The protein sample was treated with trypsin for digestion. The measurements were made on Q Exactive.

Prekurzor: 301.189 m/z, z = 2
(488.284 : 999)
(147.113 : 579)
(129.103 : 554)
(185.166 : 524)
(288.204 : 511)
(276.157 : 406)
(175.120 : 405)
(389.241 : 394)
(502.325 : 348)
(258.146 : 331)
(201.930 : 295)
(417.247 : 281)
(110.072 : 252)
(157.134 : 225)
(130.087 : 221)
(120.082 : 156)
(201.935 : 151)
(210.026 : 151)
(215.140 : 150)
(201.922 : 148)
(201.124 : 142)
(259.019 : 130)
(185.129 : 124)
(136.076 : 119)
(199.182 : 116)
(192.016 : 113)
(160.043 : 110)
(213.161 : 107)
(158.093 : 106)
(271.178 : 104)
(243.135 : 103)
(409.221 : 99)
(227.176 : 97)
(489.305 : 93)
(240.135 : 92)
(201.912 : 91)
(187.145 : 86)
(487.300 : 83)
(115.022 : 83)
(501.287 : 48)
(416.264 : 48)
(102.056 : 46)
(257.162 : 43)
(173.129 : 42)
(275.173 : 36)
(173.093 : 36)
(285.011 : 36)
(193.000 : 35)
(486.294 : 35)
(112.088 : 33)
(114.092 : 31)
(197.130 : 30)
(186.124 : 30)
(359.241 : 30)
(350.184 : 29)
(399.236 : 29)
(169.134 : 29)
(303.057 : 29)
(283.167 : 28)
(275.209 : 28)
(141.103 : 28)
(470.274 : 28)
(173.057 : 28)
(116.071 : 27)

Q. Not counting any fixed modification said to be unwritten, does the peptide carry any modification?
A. Nope.

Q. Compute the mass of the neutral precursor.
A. Applying (m/z − 1.00728) × 2 yields 600.363 Da.

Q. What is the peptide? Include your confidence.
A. LAAAAGK (fairly confident, 90%)

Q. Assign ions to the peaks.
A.
y1+	147.113
y3+	275.173
y5+	417.247
y6+	488.284
b2+	185.129
y1-H2O+	129.103
y1-NH3+	130.087
y2-H2O+	186.124
y3-H2O+	257.162
y3-NH3+	258.146
a2+	157.134

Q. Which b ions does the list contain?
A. b2.

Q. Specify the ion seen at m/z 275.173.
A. The signal at m/z 275.173 is annotated y3+: the last 3 residues (AGK), charge 1+.

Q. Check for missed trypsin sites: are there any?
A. The peptide contains none.